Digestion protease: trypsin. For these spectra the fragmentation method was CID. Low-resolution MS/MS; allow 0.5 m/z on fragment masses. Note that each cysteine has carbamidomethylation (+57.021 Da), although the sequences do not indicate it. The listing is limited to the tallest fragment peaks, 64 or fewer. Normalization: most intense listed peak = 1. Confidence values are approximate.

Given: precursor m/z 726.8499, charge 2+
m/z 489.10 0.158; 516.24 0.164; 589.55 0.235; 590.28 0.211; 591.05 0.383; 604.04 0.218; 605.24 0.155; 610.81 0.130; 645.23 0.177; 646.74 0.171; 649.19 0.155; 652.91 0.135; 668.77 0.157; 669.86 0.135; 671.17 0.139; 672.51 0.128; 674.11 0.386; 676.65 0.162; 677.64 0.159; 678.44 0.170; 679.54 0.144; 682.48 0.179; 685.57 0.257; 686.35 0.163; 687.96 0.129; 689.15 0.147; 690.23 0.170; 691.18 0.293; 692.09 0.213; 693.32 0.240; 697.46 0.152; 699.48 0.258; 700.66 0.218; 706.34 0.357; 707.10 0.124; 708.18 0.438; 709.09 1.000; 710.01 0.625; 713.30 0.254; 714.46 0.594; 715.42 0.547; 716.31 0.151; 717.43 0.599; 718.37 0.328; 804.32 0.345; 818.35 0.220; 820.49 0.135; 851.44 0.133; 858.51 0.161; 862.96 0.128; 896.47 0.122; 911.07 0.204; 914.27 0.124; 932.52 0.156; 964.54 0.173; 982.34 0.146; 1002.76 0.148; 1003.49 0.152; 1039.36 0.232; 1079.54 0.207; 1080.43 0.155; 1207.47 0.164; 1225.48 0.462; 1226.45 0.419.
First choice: MEIFQSLDGWAR
Confidence: 0.99
Matched intensity: 18%
Bond coverage: 7 of 11
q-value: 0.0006
Residues the ladder does not order: M1-I3, G9-W10, A11-R12
Identified fragments:
y4: 489.10
y5 +D: 604.04
y6 +L: 717.43
y7 +S: 804.32
y8 +Q: 932.52
y9 +F: 1079.54
b5: 649.19
b8 +SLD: 964.54
b10 +GW: 1207.47
b9-H2O: 1003.49
y6 isotope: 718.37
y9 isotope: 1080.43